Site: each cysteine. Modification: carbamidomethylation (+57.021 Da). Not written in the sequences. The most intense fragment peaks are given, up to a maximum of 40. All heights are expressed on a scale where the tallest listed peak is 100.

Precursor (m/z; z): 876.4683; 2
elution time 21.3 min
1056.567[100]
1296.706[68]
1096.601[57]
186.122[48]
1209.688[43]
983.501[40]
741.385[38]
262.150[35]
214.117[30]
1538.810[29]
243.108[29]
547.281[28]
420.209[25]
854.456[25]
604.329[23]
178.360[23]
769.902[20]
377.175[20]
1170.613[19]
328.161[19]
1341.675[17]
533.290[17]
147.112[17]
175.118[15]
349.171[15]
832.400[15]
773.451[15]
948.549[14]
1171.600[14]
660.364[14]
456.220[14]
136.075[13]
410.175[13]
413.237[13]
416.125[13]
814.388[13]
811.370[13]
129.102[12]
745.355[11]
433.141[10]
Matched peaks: 1296.706 -> y12 | 1096.601 -> y10 | 186.122 -> a2 | 1209.688 -> y11 | 983.501 -> y9 | 741.385 -> y7 | 214.117 -> b2 | 1538.810 -> y14 | 243.108 -> internal NQ | 420.209 -> y4 | 854.456 -> y8 | 604.329 -> y6 | 769.902 -> y14^2 | 328.161 -> b3 | 533.290 -> y5 | 147.112 -> y1 | 349.171 -> y3 | 456.220 -> b4 | 129.102 -> y1-H2O
Interpretation: NVNQSLLELHALASDK (prob. 99%)
Mods: none
Precursor mass error: +0.4 ppm
Intensity explained: 57%
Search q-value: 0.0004
Protein: Ferritin, mitochondrial (FTMT, Q8N4E7)
Species: Homo sapiens
Observed mass: 1750.922 Da
Stretches of unproven order: N1-V2, S14-D15

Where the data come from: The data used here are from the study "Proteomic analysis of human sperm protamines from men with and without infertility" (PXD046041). Taxonomy: Homo sapiens. Experimental condition: material: sperm; extract: acid-extracted protamines, gel bands of protamine 1 and 2. The proteins were cleaved with trypsin. The instrument in this experiment was Orbitrap Fusion Lumos.